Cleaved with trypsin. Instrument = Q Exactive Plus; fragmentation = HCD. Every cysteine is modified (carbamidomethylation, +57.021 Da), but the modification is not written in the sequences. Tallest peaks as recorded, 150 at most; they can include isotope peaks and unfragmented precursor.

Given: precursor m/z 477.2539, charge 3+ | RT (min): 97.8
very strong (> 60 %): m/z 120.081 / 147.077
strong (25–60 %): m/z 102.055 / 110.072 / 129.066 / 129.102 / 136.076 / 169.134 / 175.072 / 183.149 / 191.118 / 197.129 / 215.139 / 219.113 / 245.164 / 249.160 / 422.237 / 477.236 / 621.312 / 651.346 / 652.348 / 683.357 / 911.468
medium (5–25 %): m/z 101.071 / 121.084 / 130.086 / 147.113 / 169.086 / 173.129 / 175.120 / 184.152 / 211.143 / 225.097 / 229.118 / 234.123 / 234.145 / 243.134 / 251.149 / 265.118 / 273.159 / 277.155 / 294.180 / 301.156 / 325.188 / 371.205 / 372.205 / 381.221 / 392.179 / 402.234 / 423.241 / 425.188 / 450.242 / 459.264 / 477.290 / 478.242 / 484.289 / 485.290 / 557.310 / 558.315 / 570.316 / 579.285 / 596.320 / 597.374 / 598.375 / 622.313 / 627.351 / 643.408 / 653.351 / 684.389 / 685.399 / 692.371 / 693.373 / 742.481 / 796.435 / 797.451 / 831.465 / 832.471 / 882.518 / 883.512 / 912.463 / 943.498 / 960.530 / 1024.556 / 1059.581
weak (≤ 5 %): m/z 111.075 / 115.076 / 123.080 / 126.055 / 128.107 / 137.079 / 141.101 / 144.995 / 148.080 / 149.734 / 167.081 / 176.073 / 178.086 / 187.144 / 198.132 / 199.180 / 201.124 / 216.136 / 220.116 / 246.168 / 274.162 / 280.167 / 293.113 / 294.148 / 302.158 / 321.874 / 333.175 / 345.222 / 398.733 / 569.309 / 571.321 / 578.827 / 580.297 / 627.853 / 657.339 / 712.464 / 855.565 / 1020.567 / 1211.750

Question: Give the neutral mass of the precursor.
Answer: Result 1428.740 Da; calc: (m/z − 1.00728) × 3.

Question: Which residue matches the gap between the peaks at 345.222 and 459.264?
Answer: Gap 114.042: asparagine (N), residue mass 114.043.

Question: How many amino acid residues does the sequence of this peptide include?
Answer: Its length is 12 residues.

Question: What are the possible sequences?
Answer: IEYLDLSHNGLR
Estimated confidence: high, 99%
Competing matches: none

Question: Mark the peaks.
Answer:
102.055  imm(E)
110.072  imm(H)
111.075  imm(H) iso1
136.076  imm(Y)
137.079  imm(Y) iso1
175.120  y1
215.139  a2
243.134  b2
333.175  y6-H2O²⁺
345.222  y3
392.179  internal YLD
398.733  y7²⁺
459.264  y4
596.320  y5
683.357  y6
796.435  y7
911.468  y8
1024.556  y9

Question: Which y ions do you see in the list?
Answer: y1, y3, y4, y5, y6, y7, y8 and y9.

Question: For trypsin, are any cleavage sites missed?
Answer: No missed sites.

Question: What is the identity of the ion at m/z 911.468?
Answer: The ion at m/z 911.468 is y8, corresponding to the last 8 residues (DLSHNGLR), charge 1+.